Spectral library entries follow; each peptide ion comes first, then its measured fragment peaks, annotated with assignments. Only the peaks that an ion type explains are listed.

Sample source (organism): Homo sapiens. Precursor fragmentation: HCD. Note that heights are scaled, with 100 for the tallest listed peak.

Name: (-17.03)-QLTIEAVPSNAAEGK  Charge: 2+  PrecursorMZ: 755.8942
101.071/12(imm(Q)) 102.055/13(imm(E)) 129.102/27(y1-H2O) 130.086/5(y1-NH3) 147.113/11(y1) 197.128/6(a2) 204.134/5(y2) 225.124/5(b2) 299.136/4(int(PSN)) 308.160/3(b3-H2O)
314.171/14(int(IEA)) 326.170/17(b3) 333.178/3(y3) 344.181/12(int(TIE)) 370.171/12(int(PSNA)) 404.217/7(y4) 411.262/21(a4) 421.244/21(b4-H2O) 439.255/34(b4) 568.297/24(b5)
570.247/11(int(PSNAAE)) 589.296/3(y6) 639.328/4(b6) 773.375/100(y8) 872.450/17(y9) 943.476/14(y10) 1072.510/10(y11)
Conf.: almost certain, 99%

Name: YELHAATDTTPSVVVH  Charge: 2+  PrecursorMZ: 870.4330
110.072/21(imm(H)) 156.077/100(y1) 209.104/2(int(HA)) 237.135/2(y2-H2O) 251.152/3(int(LH)) 255.146/54(y2) 265.118/2(a2) 293.114/7(b2) 322.190/2(int(LHA)) 354.214/26(y3)
383.230/3(int(PSVV)) 406.196/2(b3) 453.286/3(y4) 482.300/2(int(PSVVV)) 515.261/17(a4) 543.256/41(b4) 586.299/10(a5) 614.294/59(b5) 637.368/36(y6) 644.299/4(b12++)
667.841/47(y13++) 684.826/15(b13-H2O++) 685.330/52(b6) 693.831/9(b13++) 724.383/42(y14++) 734.362/8(b14-H2O++) 738.416/9(y7) 743.368/14(b14++) 743.868/17(b14++ isotope) 786.376/17(b7)
792.895/6(b15++) 839.463/20(y8) 861.430/37(p-H2O++) 861.933/48(p-H2O++ isotope) 901.407/15(b8) 954.501/14(y9) 1055.537/30(y10) 1085.500/14(b10-H2O) 1103.500/24(b10) 1126.574/54(y11)
1179.595/3(y12-H2O) 1197.611/47(y12) 1334.677/3(y13) 1386.652/17(b13) 1485.736/29(b14) 1486.727/30(b14 isotope) 1584.795/40(b15)
Conf.: almost certain, 99%

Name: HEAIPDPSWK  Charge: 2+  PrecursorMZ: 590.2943
110.072/49(imm(H)) 129.103/7(y1-H2O) 130.086/7(y1-NH3) 147.113/8(y1) 159.092/32(imm(W)) 167.082/3(int(PS-H2O)) 185.093/6(int(PS)) 201.088/3(int(EA)) 213.087/5(int(PD)) 239.114/17(a2)
249.099/24(b2-H2O) 267.109/58(b2) 274.121/3(int(SW)) 315.181/5(y2-H2O) 316.165/5(y2-NH3) 320.136/39(b3-H2O) 333.192/27(y2) 338.146/36(b3) 353.161/15(int(PSW-H2O)) 371.172/7(int(PSW))
402.214/3(y3-H2O) 420.225/10(y3) 423.237/16(a4) 433.222/3(b4-H2O) 451.231/43(b4) 499.268/15(y4-H2O) 517.278/100(y4) 645.298/4(b6-H2O) 663.311/17(b6) 711.350/2(y6-H2O)
729.359/19(y6) 829.389/2(b8-H2O) 842.448/3(y7) 847.397/2(b8) 913.478/10(y8) 1042.522/3(y9)
Conf.: almost certain, 99%